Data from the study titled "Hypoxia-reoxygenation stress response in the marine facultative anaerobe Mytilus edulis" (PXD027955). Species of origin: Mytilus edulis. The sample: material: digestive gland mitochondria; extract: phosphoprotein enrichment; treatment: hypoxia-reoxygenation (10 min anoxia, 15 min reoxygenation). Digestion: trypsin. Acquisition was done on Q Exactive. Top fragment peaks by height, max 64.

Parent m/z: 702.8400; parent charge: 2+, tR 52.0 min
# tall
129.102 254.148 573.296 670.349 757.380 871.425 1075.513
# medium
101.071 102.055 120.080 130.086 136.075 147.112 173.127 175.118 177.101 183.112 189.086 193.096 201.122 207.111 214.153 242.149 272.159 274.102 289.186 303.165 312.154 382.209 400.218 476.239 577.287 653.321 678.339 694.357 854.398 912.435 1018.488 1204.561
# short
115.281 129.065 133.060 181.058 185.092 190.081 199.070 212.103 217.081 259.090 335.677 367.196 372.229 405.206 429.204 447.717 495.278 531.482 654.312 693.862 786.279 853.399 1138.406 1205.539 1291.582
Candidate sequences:
1. LSEGFNSPPATER - 0.99
Mods: none; Elemental formula: C60H93N17O22; Theoretical neutral mass: 1403.6681 Da; Precursor error: -1.9 ppm; Cleavages seen: 11 of 12; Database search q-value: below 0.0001; From protein: Tyrosine-protein kinase receptor (MEDL_51468, A0A8S3TYS2); Location: 9-21; Species: Mytilus edulis; Order not fixed by the main ion series: T11-E12
Ions assigned:
* 175.118 = y1
* 405.206 = y3
* 476.239 = y4
* 573.296 = y5
* 670.349 = y6
* 335.677 = y6++
* 757.380 = y7
* 871.425 = y8
* 1018.488 = y9
* 1075.513 = y10
* 1204.561 = y11
* 1291.582 = y12
* 201.122 = b2
* 653.321 = y6-NH3
* 854.398 = y8-NH3
* 183.112 = b2-H2O
* 312.154 = b3-H2O
* 173.127 = a2
* 185.092 = int(SP)
* 189.086 = int(SE-CO)
* 199.070 = int(SE-H2O)
* 217.081 = int(SE)
* 274.102 = int(SEG)
* 367.196 = int(PPAT)
* 102.055 = imm E
* 120.080 = imm F